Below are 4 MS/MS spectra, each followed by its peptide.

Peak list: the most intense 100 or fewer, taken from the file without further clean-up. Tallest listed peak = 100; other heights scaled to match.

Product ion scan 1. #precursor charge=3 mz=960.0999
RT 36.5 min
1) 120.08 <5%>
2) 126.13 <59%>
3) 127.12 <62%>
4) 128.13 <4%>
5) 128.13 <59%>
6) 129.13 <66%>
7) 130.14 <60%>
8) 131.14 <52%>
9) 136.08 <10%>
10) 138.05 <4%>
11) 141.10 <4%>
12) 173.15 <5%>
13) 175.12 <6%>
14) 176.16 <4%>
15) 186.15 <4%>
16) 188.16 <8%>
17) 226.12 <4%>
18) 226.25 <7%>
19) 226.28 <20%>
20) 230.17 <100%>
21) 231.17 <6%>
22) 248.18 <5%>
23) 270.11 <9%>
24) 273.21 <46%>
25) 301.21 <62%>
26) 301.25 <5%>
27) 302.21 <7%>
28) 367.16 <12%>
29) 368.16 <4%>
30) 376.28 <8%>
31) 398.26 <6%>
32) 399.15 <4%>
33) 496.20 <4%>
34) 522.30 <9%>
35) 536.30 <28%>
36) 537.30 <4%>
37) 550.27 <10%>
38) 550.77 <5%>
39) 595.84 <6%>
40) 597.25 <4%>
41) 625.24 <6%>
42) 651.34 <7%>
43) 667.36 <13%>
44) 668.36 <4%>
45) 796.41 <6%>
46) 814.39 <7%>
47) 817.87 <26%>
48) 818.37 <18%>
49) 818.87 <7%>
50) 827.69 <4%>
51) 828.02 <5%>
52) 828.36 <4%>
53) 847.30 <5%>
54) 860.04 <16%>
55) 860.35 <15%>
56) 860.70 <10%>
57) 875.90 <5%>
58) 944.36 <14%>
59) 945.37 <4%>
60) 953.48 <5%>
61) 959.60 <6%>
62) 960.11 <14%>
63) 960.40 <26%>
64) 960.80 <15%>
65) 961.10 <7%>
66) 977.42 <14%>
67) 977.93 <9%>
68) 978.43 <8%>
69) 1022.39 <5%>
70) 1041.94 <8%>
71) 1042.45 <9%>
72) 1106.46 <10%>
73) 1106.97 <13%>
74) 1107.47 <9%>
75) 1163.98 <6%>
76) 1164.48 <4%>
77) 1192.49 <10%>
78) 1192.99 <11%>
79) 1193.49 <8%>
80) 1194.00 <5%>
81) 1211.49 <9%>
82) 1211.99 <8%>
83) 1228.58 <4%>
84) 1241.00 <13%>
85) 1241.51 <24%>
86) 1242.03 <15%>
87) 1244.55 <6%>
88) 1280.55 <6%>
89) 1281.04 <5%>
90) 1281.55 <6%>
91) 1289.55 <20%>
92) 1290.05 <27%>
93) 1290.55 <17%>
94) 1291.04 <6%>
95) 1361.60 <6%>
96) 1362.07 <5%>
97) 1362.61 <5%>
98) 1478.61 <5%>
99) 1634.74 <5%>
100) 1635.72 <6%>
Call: (tmt)-APPGDEEGFDYNEEERYDC(cam)K(tmt), probability 0.99
Precursor mass error: -0.9 ppm
Explained intensity: 77%
Cleavages seen: 14 of 19
Species: Homo sapiens
Measured neutral mass: 2877.278 Da
Fragment ions:
* 120.08 = imm(F)
* 126.13 = tag reporter
* 127.12 = tag reporter
* 128.13 = tag reporter
* 128.13 = tag reporter
* 129.13 = tag reporter
* 130.14 = tag reporter
* 131.14 = tag reporter
* 136.08 = imm(Y)
* 230.17 = whole tag
* 231.17 = whole tag M+1
* 270.11 = internal PGD
* 273.21 = a(1)
* 301.21 = b(1)
* 302.21 = b(1) M+1
* 367.16 = internal PPGD
* 368.16 = internal PPGD M+1
* 376.28 = y(1)
* 398.26 = b(2)
* 399.15 = internal PGDE
* 496.20 = internal PPGDE
* 536.30 = y(2)
* 537.30 = y(2) M+1
* 550.27 = y(6)^2+
* 550.77 = y(6)^2+ M+1
* 625.24 = internal PPGDEE
* 651.34 = y(3)
* 667.36 = b(5)
* 668.36 = b(5) M+1
* 796.41 = b(6)
* 814.39 = y(4)
* 817.87 = y(10)^2+
* 818.37 = y(10)^2+ M+1
* 818.87 = y(10)^2+ M+2
* 953.48 = y(5)-17
* 977.42 = y(13)^2+
* 977.93 = y(13)^2+ M+1
* 978.43 = y(13)^2+ M+2
* 1041.94 = y(14)^2+
* 1106.46 = y(15)^2+
* 1106.97 = y(15)^2+ M+1
* 1107.47 = y(15)^2+ M+2
* 1163.98 = y(16)^2+
* 1164.48 = y(16)^2+ M+1
* 1192.49 = y(17)^2+
* 1192.99 = y(17)^2+ M+1
* 1193.49 = y(17)^2+ M+2
* 1194.00 = y(17)^2+ M+3
* 1228.58 = y(7)
* 1241.00 = y(18)^2+
* 1241.51 = y(18)^2+ M+1
* 1244.55 = b(10)
* 1280.55 = y(19)-18^2+
* 1281.04 = y(19)-18^2+ M+1
* 1281.55 = y(19)-18^2+ M+2
* 1289.55 = y(19)^2+
* 1290.05 = y(19)^2+ M+1
* 1290.55 = y(19)^2+ M+2
* 1291.04 = y(19)^2+ M+3
* 1634.74 = y(10)

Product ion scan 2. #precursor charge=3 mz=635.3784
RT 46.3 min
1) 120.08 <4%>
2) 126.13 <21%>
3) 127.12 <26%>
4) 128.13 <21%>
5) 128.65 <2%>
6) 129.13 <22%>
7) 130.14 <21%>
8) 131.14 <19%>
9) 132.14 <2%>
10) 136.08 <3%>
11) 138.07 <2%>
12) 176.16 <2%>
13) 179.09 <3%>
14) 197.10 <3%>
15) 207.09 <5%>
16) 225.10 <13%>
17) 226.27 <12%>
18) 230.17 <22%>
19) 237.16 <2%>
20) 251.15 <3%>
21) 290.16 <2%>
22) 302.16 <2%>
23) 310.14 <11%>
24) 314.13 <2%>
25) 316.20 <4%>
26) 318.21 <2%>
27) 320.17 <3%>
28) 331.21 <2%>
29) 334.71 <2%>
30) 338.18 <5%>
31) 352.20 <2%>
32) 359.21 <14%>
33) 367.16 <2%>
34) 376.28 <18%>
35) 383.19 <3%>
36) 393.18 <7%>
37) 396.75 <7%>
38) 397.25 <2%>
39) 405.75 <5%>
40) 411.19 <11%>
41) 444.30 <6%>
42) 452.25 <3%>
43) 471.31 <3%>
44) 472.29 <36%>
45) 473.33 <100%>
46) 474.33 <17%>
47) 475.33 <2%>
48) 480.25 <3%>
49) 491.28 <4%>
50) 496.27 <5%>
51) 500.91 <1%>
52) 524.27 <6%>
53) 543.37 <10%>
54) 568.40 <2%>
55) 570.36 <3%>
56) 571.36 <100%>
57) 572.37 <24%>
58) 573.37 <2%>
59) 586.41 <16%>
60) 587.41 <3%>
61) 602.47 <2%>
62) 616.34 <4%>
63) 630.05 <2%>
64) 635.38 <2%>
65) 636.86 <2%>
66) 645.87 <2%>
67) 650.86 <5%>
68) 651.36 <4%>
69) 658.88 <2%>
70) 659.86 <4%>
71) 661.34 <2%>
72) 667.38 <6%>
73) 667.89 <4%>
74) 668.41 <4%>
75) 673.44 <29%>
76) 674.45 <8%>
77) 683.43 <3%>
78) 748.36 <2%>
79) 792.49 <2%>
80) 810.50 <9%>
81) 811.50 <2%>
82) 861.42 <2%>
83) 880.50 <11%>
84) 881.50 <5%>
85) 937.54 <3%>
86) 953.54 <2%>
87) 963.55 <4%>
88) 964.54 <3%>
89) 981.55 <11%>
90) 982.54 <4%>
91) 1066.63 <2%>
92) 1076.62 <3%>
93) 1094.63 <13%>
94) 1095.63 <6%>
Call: (tmt)-ELVPPDTLHSLPK(tmt), probability 0.99
Precursor mass error: -2.7 ppm
Explained intensity: 88%
Cleavages seen: 11 of 12
Species: Homo sapiens
Measured neutral mass: 1903.113 Da
Fragment ions:
* 126.13 = tag reporter
* 127.12 = tag reporter
* 128.13 = tag reporter
* 129.13 = tag reporter
* 130.14 = tag reporter
* 131.14 = tag reporter
* 132.14 = tag reporter M+1
* 197.10 = internal HS-28
* 207.09 = internal HS-18
* 225.10 = internal HS
* 230.17 = whole tag
* 237.16 = y(2)^2+
* 251.15 = internal LH
* 310.14 = internal PPD
* 314.13 = internal PDT
* 320.17 = internal LHS-18
* 331.21 = a(1)
* 338.18 = internal LHS
* 352.20 = internal TLH
* 359.21 = b(1)
* 376.28 = y(1)
* 396.75 = y(5)-18^2+
* 397.25 = y(5)-18^2+ M+1
* 405.75 = y(5)^2+
* 411.19 = internal PPDT
* 444.30 = a(2)
* 472.29 = b(2)
* 473.33 = y(2)
* 474.33 = y(2) M+1
* 475.33 = y(2) M+2
* 524.27 = internal PPDTL
* 543.37 = a(3)
* 568.40 = y(3)-18
* 571.36 = b(3)
* 572.37 = b(3) M+1
* 573.37 = b(3) M+2
* 586.41 = y(3)
* 587.41 = y(3) M+1
* 616.34 = b(9)^2+
* 635.38 = precursor^3+
* 650.86 = b(10)-18^2+
* 651.36 = b(10)-18^2+ M+1
* 658.88 = y(10)-17^2+
* 659.86 = b(10)^2+
* 667.38 = y(10)^2+
* 667.89 = y(10)^2+ M+1
* 668.41 = b(4)
* 673.44 = y(4)
* 674.45 = y(4) M+1
* 792.49 = y(5)-18
* 810.50 = y(5)
* 811.50 = y(5) M+1
* 880.50 = b(6)
* 881.50 = b(6) M+1
* 953.54 = a(7)
* 981.55 = b(7)
* 1066.63 = a(8)
* 1076.62 = b(8)-18
* 1094.63 = b(8)
* 1095.63 = b(8) M+1

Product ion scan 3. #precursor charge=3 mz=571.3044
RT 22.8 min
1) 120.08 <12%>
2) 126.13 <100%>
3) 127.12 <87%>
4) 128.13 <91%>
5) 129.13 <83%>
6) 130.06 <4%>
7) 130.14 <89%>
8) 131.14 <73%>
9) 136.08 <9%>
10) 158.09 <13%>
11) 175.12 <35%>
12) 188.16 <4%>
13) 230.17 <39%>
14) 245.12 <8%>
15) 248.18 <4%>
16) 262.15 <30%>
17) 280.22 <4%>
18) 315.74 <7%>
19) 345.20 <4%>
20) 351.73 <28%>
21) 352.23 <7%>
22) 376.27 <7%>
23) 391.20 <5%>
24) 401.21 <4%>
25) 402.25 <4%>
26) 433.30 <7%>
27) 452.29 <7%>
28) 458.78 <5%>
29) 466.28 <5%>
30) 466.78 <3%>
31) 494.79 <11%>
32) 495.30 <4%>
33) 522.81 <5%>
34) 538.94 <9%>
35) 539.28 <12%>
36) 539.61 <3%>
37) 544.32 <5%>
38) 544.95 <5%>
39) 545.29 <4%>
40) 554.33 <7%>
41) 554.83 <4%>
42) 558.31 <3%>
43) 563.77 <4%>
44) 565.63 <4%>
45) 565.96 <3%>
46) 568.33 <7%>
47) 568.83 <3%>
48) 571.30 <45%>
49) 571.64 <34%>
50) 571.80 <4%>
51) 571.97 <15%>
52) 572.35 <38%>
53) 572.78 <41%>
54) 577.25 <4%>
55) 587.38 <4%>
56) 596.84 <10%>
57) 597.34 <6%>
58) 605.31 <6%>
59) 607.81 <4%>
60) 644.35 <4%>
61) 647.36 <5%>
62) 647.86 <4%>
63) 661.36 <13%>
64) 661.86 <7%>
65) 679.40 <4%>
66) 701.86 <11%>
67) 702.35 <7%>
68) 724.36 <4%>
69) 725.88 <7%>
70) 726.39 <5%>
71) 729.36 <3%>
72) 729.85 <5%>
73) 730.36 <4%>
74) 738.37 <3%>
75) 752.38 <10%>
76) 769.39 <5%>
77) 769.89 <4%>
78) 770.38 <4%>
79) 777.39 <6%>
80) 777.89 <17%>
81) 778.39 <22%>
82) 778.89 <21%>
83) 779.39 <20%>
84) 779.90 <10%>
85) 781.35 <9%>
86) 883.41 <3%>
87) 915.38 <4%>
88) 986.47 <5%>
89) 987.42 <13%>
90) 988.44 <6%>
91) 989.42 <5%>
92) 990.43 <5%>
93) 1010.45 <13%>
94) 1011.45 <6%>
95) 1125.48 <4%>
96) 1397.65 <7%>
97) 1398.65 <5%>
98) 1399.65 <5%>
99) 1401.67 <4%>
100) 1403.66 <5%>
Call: (tmt)-K(tmt)DTQGFGEESR, probability 0.99
Precursor mass error: -1.7 ppm
Explained intensity: 66%
Cleavages seen: 10 of 10
Species: Homo sapiens
Measured neutral mass: 1710.891 Da
Fragment ions:
* 120.08 = imm(F)
* 126.13 = tag reporter
* 127.12 = tag reporter
* 128.13 = tag reporter
* 129.13 = tag reporter
* 130.14 = tag reporter
* 131.14 = tag reporter
* 158.09 = y(1)-17
* 175.12 = y(1)
* 230.17 = whole tag
* 245.12 = y(2)-17
* 262.15 = y(2)
* 351.73 = b(2)^2+
* 352.23 = b(2)^2+ M+1
* 391.20 = y(3)
* 402.25 = b(3)^2+
* 466.28 = b(4)^2+
* 466.78 = b(4)^2+ M+1
* 494.79 = b(5)^2+
* 495.30 = b(5)^2+ M+1
* 565.63 = precursor-17^3+
* 565.96 = precursor-17^3+ M+1
* 568.33 = b(6)^2+
* 568.83 = b(6)^2+ M+1
* 571.30 = precursor^3+
* 571.64 = precursor^3+ M+1
* 571.97 = precursor^3+ M+2
* 596.84 = b(7)^2+
* 597.34 = b(7)^2+ M+1
* 661.36 = b(8)^2+
* 661.86 = b(8)^2+ M+1
* 725.88 = b(9)^2+
* 726.39 = b(9)^2+ M+1
* 781.35 = y(7)
* 1010.45 = y(9)
* 1011.45 = y(9) M+1
* 1125.48 = y(10)

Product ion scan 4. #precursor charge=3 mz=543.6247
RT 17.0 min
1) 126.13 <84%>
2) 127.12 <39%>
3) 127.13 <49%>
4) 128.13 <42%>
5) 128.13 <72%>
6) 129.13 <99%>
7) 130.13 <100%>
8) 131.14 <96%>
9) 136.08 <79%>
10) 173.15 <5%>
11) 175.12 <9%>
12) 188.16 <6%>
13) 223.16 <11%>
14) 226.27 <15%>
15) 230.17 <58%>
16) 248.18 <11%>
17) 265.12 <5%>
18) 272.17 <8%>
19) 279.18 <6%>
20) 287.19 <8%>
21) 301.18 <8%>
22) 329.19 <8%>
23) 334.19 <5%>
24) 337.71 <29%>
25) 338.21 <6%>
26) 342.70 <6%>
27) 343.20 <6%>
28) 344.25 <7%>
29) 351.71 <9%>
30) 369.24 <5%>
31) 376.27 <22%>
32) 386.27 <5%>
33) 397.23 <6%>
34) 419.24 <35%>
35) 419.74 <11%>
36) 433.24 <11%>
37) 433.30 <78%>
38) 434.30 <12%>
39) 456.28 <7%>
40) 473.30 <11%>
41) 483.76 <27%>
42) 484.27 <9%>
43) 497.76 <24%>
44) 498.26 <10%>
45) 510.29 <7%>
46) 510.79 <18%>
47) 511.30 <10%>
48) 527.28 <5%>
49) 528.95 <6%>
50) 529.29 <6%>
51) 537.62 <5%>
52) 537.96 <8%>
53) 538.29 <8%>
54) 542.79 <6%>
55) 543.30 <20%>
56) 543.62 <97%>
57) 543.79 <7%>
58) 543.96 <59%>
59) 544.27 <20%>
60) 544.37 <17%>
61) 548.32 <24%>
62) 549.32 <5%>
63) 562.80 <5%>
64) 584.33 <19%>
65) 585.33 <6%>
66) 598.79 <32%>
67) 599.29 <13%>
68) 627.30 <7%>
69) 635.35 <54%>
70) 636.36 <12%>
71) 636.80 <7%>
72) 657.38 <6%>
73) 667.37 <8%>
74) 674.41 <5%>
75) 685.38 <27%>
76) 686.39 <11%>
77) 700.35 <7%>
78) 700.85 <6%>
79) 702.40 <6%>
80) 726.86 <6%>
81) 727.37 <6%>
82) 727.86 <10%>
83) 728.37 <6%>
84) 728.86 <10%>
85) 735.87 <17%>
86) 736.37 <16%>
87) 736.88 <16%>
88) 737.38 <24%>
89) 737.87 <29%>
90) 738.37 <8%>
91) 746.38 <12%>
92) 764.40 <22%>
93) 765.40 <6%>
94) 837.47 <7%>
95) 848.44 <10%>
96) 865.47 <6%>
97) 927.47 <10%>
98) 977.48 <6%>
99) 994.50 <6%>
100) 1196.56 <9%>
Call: (tmt)-RSQTYESDGK(tmt), probability 0.99
Precursor mass error: -3.0 ppm
Explained intensity: 72%
Cleavages seen: 9 of 9
Species: Homo sapiens
Measured neutral mass: 1627.852 Da
Fragment ions:
* 126.13 = tag reporter
* 127.12 = tag reporter
* 127.13 = tag reporter
* 128.13 = tag reporter
* 128.13 = tag reporter
* 129.13 = tag reporter
* 130.13 = tag reporter
* 131.14 = tag reporter
* 136.08 = imm(Y)
* 230.17 = whole tag
* 265.12 = internal TY
* 301.18 = b(3)^2+
* 342.70 = b(4)-18^2+
* 343.20 = b(4)-17^2+
* 351.71 = b(4)^2+
* 376.27 = y(1)
* 386.27 = b(1)
* 433.24 = b(5)^2+
* 433.30 = y(2)
* 434.30 = y(2) M+1
* 456.28 = b(2)-17
* 473.30 = b(2)
* 497.76 = b(6)^2+
* 498.26 = b(6)^2+ M+1
* 537.62 = precursor-18^3+
* 537.96 = precursor-17^3+
* 538.29 = precursor-17^3+ M+1
* 543.62 = precursor^3+
* 543.96 = precursor^3+ M+1
* 548.32 = y(3)
* 549.32 = y(3) M+1
* 584.33 = b(3)-17
* 585.33 = b(3)-17 M+1
* 598.79 = b(8)^2+
* 599.29 = b(8)^2+ M+1
* 627.30 = b(9)^2+
* 635.35 = y(4)
* 636.36 = y(4) M+1
* 674.41 = a(4)
* 685.38 = b(4)-17
* 686.39 = b(4)-17 M+1
* 702.40 = b(4)
* 746.38 = y(5)-18
* 764.40 = y(5)
* 765.40 = y(5) M+1
* 848.44 = b(5)-17
* 865.47 = b(5)
* 927.47 = y(6)
* 977.48 = b(6)-17
* 994.50 = b(6)
* 1196.56 = b(8)

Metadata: In terms of species, the sample is from Homo sapiens. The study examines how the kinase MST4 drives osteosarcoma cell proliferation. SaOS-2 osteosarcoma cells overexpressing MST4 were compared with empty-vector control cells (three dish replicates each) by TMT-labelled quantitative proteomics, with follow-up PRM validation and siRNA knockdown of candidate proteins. Recorded for this sample: strain: SaOS-2; material: osteosarcoma cells; tmt mix: MST4 overexpression and empty vector control, three replicates each. Proteolytic enzyme: trypsin. The mass spectrometer used was Orbitrap Fusion, with HCD as the fragmentation method.